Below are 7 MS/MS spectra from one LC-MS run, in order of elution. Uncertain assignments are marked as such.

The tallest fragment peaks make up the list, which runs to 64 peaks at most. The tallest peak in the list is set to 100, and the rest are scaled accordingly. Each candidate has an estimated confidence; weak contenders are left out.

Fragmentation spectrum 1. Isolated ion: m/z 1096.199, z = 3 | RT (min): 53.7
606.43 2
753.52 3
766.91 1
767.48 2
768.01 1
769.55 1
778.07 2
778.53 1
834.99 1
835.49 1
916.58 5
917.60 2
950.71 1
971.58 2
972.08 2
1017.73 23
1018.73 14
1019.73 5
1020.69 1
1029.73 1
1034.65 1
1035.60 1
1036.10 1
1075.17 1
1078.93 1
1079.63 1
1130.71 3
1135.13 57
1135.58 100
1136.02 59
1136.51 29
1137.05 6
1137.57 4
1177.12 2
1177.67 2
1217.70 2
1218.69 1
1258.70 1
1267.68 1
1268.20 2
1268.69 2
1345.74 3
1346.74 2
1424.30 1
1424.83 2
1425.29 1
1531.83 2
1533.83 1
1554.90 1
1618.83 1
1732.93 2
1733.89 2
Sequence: (+229.16)-VDQN(+0.98)DNTSLQWSNPAQQTLYFDDK(+229.16) - 40%; else (+229.16)-VDQNDN(+0.98)TSLQWSNPAQQTLYFDDK(+229.16) - 35%; else (+229.16)-VDQ(+0.98)NDNTSLQWSNPAQQTLYFDDK(+229.16) - 15%
Positional isomers that this scan does not fully resolve.
Fragment ions (top candidate):
606.43 2 n/a
753.52 3 y4
766.91 1 n/a
767.48 2 n/a
768.01 1 n/a
769.55 1 n/a
778.07 2 y11 2+
778.53 1 n/a
834.99 1 n/a
835.49 1 n/a
916.58 5 n/a
917.60 2 n/a
950.71 1 n/a
971.58 2 y14 2+
972.08 2 n/a
1017.73 23 b7
1018.73 14 b7 iso1
1019.73 5 n/a
1020.69 1 n/a
1029.73 1 n/a
1034.65 1 n/a
1035.60 1 n/a
1036.10 1 n/a
1075.17 1 n/a
1078.93 1 n/a
1079.63 1 n/a
1130.71 3 y7
1135.13 57 n/a
1135.58 100 y17 2+
1136.02 59 n/a
1136.51 29 n/a
1137.05 6 n/a
1137.57 4 n/a
1177.12 2 n/a
1177.67 2 n/a
1217.70 2 b9
1218.69 1 b9 iso1
1258.70 1 n/a
1267.68 1 n/a
1268.20 2 n/a
1268.69 2 n/a
1345.74 3 b10
1346.74 2 b10 iso1
1424.30 1 n/a
1424.83 2 n/a
1425.29 1 n/a
1531.83 2 n/a
1533.83 1 n/a
1554.90 1 n/a
1618.83 1 b12
1732.93 2 b13
1733.89 2 b13 iso1

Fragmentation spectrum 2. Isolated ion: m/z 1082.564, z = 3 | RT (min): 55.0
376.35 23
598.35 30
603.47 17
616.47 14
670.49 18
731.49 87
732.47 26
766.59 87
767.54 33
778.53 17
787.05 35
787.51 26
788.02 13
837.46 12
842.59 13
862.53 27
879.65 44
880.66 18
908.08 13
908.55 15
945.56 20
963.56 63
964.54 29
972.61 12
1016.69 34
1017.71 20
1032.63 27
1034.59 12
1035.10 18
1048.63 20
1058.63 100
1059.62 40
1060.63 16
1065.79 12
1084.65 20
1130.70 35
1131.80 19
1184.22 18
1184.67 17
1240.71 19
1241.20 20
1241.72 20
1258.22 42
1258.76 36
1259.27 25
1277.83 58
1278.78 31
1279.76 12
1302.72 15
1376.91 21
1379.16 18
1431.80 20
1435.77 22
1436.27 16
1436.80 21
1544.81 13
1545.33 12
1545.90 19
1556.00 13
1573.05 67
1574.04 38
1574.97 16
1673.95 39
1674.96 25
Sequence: (+229.16)-ESGLN(+0.98)MTLPEENQPVVFNHIYNIK(+229.16) - 98%
Modifications: a TMT 6/10/11-plex tag on the N-terminus, deamidation on N5 and a TMT 6/10/11-plex tag on K24
Fragment ions:
376.35 23 y1
598.35 30 b4-H2O
603.47 17 y3
616.47 14 b4
670.49 18 n/a
731.49 87 b5
732.47 26 b5 iso1
766.59 87 y4
767.54 33 y4 iso1
778.53 17 n/a
787.05 35 y11 2+
787.51 26 n/a
788.02 13 n/a
837.46 12 b13 2+
842.59 13 n/a
862.53 27 b6
879.65 44 y5
880.66 18 y5 iso1
908.08 13 y13 2+
908.55 15 n/a
945.56 20 b7-H2O
963.56 63 b7
964.54 29 b7 iso1
972.61 12 y14 2+
1016.69 34 y6
1017.71 20 y6 iso1
1032.63 27 n/a
1034.59 12 n/a
1035.10 18 n/a
1048.63 20 a8
1058.63 100 b17 2+ or b8-H2O
1059.62 40 n/a
1060.63 16 n/a
1065.79 12 n/a
1084.65 20 n/a
1130.70 35 y7
1131.80 19 y7 iso1
1184.22 18 n/a
1184.67 17 n/a
1240.71 19 b20 2+
1241.20 20 n/a
1241.72 20 n/a
1258.22 42 y19 2+
1258.76 36 n/a
1259.27 25 n/a
1277.83 58 y8
1278.78 31 y8 iso1
1279.76 12 n/a
1302.72 15 b10
1376.91 21 y9
1379.16 18 b22 2+
1431.80 20 b11
1435.77 22 b23 2+
1436.27 16 n/a
1436.80 21 n/a
1544.81 13 n/a
1545.33 12 n/a
1545.90 19 b12
1556.00 13 y11-NH3
1573.05 67 y11
1574.04 38 y11 iso1
1574.97 16 n/a
1673.95 39 b13
1674.96 25 b13 iso1

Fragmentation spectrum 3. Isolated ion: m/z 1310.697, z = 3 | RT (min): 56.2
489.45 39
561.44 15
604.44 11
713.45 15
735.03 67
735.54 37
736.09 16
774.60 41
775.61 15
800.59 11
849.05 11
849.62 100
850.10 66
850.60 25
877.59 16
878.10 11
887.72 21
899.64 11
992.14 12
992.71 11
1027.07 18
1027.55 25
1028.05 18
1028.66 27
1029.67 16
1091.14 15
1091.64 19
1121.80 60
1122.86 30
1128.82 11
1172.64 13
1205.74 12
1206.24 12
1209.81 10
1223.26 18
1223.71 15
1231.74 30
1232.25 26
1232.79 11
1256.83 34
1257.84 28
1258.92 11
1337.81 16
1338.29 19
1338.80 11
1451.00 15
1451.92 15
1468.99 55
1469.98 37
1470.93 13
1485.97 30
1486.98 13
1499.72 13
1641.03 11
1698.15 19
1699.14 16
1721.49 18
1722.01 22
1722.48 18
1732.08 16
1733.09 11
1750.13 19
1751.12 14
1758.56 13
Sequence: not identified

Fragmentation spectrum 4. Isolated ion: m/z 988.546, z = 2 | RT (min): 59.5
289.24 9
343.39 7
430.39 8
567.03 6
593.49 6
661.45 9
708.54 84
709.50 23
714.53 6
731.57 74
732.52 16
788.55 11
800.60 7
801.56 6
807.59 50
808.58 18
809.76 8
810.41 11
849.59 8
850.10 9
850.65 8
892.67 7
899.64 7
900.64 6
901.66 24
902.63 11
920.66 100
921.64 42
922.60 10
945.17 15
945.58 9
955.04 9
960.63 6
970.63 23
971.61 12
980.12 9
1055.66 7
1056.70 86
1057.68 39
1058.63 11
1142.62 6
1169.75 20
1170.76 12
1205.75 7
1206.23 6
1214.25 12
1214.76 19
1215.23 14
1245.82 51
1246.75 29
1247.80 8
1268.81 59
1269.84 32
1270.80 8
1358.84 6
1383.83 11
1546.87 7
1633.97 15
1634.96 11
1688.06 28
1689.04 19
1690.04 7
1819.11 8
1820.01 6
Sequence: (+229.16)-LSYN(+0.98)VIPLN(+0.98)LTLDNR - 99%
Modifications: a TMT 6/10/11-plex tag on the N-terminus, deamidation on N4 and deamidation on N9
Fragment ions:
289.24 9 y2
343.39 7 b1
430.39 8 b2
567.03 6 n/a
593.49 6 b3
661.45 9 n/a
708.54 84 b4
709.50 23 b4 iso1
714.53 6 y6-NH3
731.57 74 y6
732.52 16 y6 iso1
788.55 11 n/a
800.60 7 n/a
801.56 6 n/a
807.59 50 b5
808.58 18 b5 iso1
809.76 8 n/a
810.41 11 n/a
849.59 8 n/a
850.10 9 n/a
850.65 8 n/a
892.67 7 a6
899.64 7 n/a
900.64 6 n/a
901.66 24 n/a
902.63 11 n/a
920.66 100 b6
921.64 42 b6 iso1
922.60 10 n/a
945.17 15 n/a
945.58 9 n/a
955.04 9 n/a
960.63 6 n/a
970.63 23 n/a
971.61 12 n/a
980.12 9 n/a
1055.66 7 n/a
1056.70 86 y9
1057.68 39 y9 iso1
1058.63 11 n/a
1142.62 6 n/a
1169.75 20 y10
1170.76 12 y10 iso1
1205.75 7 n/a
1206.23 6 n/a
1214.25 12 n/a
1214.76 19 n/a
1215.23 14 n/a
1245.82 51 b9
1246.75 29 b9 iso1
1247.80 8 n/a
1268.81 59 y11
1269.84 32 y11 iso1
1270.80 8 n/a
1358.84 6 b10
1383.83 11 y12
1546.87 7 y13
1633.97 15 y14
1634.96 11 y14 iso1
1688.06 28 b13
1689.04 19 b13 iso1
1690.04 7 n/a
1819.11 8 n/a
1820.01 6 n/a

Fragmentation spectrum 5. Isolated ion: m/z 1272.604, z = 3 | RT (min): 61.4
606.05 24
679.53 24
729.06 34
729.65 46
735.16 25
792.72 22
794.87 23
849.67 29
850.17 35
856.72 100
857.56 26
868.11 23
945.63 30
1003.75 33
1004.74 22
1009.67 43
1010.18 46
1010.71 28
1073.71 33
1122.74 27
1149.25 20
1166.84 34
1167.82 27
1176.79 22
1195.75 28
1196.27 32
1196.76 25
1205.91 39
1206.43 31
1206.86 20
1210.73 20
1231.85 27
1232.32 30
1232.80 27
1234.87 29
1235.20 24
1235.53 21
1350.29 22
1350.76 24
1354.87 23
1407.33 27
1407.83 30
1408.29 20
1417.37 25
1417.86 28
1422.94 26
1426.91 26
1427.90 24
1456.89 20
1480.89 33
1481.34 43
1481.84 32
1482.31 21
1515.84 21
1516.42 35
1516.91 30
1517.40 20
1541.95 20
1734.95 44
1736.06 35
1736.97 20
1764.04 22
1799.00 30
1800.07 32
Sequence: (+229.16)-DEDAENLGHFVMFPAN(+0.98)GSIDLM(+15.99)YFPYYGK(+229.16) - 65%; else (+229.16)-DEDAEN(+0.98)LGHFVMFPANGSIDLM(+15.99)YFPYYGK(+229.16) - 5%
Positional isomers that this scan does not fully resolve.
Fragment ions (top candidate):
606.05 24 b9 2+
679.53 24 b10 2+
729.06 34 b11 2+
729.65 46 n/a
735.16 25 n/a
792.72 22 n/a
794.87 23 n/a
849.67 29 n/a
850.17 35 n/a
856.72 100 y5
857.56 26 y5 iso1
868.11 23 b13 2+
945.63 30 n/a
1003.75 33 y6
1004.74 22 y6 iso1
1009.67 43 b16 2+
1010.18 46 n/a
1010.71 28 n/a
1073.71 33 b8
1122.74 27 n/a
1149.25 20 n/a
1166.84 34 y7
1167.82 27 y7 iso1
1176.79 22 n/a
1195.75 28 b20 2+
1196.27 32 n/a
1196.76 25 n/a
1205.91 39 n/a
1206.43 31 n/a
1206.86 20 n/a
1210.73 20 b9
1231.85 27 n/a
1232.32 30 n/a
1232.80 27 n/a
1234.87 29 n/a
1235.20 24 n/a
1235.53 21 n/a
1350.29 22 n/a
1350.76 24 n/a
1354.87 23 n/a
1407.33 27 b23 2+
1407.83 30 n/a
1408.29 20 n/a
1417.37 25 n/a
1417.86 28 n/a
1422.94 26 n/a
1426.91 26 y9
1427.90 24 y9 iso1
1456.89 20 b11
1480.89 33 b24 2+
1481.34 43 n/a
1481.84 32 n/a
1482.31 21 n/a
1515.84 21 n/a
1516.42 35 n/a
1516.91 30 n/a
1517.40 20 n/a
1541.95 20 y10
1734.95 44 b13
1736.06 35 b13 iso1
1736.97 20 n/a
1764.04 22 n/a
1799.00 30 y13
1800.07 32 y13 iso1

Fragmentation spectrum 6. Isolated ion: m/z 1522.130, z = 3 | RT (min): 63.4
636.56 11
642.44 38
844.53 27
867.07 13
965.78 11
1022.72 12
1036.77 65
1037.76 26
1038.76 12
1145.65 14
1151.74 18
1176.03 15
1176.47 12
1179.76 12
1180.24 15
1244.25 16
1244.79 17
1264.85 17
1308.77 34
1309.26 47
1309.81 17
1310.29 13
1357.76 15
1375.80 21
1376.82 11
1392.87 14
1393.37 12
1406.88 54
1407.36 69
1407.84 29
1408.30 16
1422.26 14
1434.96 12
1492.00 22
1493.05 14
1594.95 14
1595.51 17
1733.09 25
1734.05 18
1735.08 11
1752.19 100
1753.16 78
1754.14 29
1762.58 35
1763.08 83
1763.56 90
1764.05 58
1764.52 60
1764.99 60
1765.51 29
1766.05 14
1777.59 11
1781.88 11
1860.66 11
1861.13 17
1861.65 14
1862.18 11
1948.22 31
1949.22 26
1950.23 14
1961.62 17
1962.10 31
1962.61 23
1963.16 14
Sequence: (+229.16)-APEDSN(+0.98)TTVTEK(+229.16)PTLGQEEEPVPYGGILDASLELFK(+229.16) at M+1 - 85%
Modifications: a TMT 6/10/11-plex tag on the N-terminus, deamidation on N6, a TMT 6/10/11-plex tag on K12 and a TMT 6/10/11-plex tag on K36
Fragment ions:
636.56 11 y3
642.44 38 b4
844.53 27 b6
867.07 13 b12 2+
965.78 11 y6
1022.72 12 b15 2+
1036.77 65 y7
1037.76 26 y7 iso1
1038.76 12 n/a
1145.65 14 b9
1151.74 18 y8
1176.03 15 n/a
1176.47 12 n/a
1179.76 12 b18 2+
1180.24 15 n/a
1244.25 16 b19 2+
1244.79 17 n/a
1264.85 17 y9
1308.77 34 b20 2+
1309.26 47 n/a
1309.81 17 n/a
1310.29 13 n/a
1357.76 15 n/a
1375.80 21 b11
1376.82 11 b11 iso1
1392.87 14 n/a
1393.37 12 n/a
1406.88 54 b22 2+
1407.36 69 n/a
1407.84 29 n/a
1408.30 16 n/a
1422.26 14 n/a
1434.96 12 y11
1492.00 22 y12
1493.05 14 y12 iso1
1594.95 14 y25 2+
1595.51 17 n/a
1733.09 25 b12
1734.05 18 n/a
1735.08 11 n/a
1752.19 100 y14
1753.16 78 y14 iso1
1754.14 29 n/a
1762.58 35 n/a
1763.08 83 n/a
1763.56 90 n/a
1764.05 58 n/a
1764.52 60 n/a
1764.99 60 n/a
1765.51 29 n/a
1766.05 14 n/a
1777.59 11 n/a
1781.88 11 n/a
1860.66 11 y30 2+
1861.13 17 n/a
1861.65 14 n/a
1862.18 11 n/a
1948.22 31 y16
1949.22 26 y16 iso1
1950.23 14 n/a
1961.62 17 y32 2+
1962.10 31 n/a
1962.61 23 n/a
1963.16 14 n/a

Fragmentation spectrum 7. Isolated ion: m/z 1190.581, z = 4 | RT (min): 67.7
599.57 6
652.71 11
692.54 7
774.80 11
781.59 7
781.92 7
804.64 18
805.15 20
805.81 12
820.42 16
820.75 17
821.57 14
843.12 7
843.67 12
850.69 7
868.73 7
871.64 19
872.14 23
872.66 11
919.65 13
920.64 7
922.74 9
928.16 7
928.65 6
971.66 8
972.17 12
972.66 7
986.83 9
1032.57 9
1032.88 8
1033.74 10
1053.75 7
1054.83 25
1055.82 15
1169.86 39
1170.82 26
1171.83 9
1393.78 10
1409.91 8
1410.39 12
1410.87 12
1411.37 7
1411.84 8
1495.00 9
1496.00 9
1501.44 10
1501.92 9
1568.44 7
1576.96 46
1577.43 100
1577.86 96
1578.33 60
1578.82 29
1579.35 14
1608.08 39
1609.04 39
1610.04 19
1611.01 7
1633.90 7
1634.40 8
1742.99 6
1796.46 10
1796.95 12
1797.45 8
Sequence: (+229.16)-IPLVESWDPLDIPQN(+0.98)STFEDQYSIGGPQEQILVQEWSDR - 25%; else (+229.16)-IPLVESWDPLDIPQNSTFEDQYSIGGPQEQ(+0.98)ILVQEWSDR - 15%; else (+229.16)-IPLVESWDPLDIPQNSTFEDQYSIGGPQ(+0.98)EQILVQEWSDR - 15%; else (+229.16)-IPLVESWDPLDIPQNSTFEDQ(+0.98)YSIGGPQEQILVQEWSDR - 10%
Positional isomers that this scan does not fully resolve.
Fragment ions (top candidate):
599.57 6 n/a
652.71 11 b4
692.54 7 y5
774.80 11 n/a
781.59 7 b5
781.92 7 n/a
804.64 18 b12 2+
805.15 20 n/a
805.81 12 n/a
820.42 16 y6
820.75 17 n/a
821.57 14 n/a
843.12 7 y14 2+
843.67 12 n/a
850.69 7 b6-H2O
868.73 7 b6
871.64 19 y15 2+
872.14 23 n/a
872.66 11 n/a
919.65 13 y7
920.64 7 y7 iso1
922.74 9 n/a
928.16 7 y16 2+
928.65 6 n/a
971.66 8 y17 2+
972.17 12 n/a
972.66 7 n/a
986.83 9 n/a
1032.57 9 y8
1032.88 8 n/a
1033.74 10 n/a
1053.75 7 n/a
1054.83 25 b7
1055.82 15 b7 iso1
1169.86 39 b8
1170.82 26 b8 iso1
1171.83 9 n/a
1393.78 10 n/a
1409.91 8 b22 2+
1410.39 12 n/a
1410.87 12 n/a
1411.37 7 n/a
1411.84 8 n/a
1495.00 9 b11
1496.00 9 b11 iso1
1501.44 10 n/a
1501.92 9 n/a
1568.44 7 n/a
1576.96 46 y27 2+
1577.43 100 n/a
1577.86 96 n/a
1578.33 60 n/a
1578.82 29 n/a
1579.35 14 n/a
1608.08 39 b12
1609.04 39 b12 iso1
1610.04 19 n/a
1611.01 7 n/a
1633.90 7 n/a
1634.40 8 n/a
1742.99 6 n/a
1796.46 10 n/a
1796.95 12 n/a
1797.45 8 n/a

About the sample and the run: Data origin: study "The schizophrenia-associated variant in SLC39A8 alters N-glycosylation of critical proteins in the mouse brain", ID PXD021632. Sample: Mus musculus. Cortex lysed in SDS, S-trap tryptic digestion, N-glycopeptide enrichment by HILIC and multi-lectin (ConA, WGA, RCA120), PNGase F deglycosylation, TMT 10-plex labelling, high-pH fractionation into 15 fractions, Orbitrap Fusion Lumos LC-MS/MS. The digest was prepared with trypsin. Acquisition: CID on Orbitrap Fusion Lumos. Expect fragment mass errors of up to 0.5 m/z.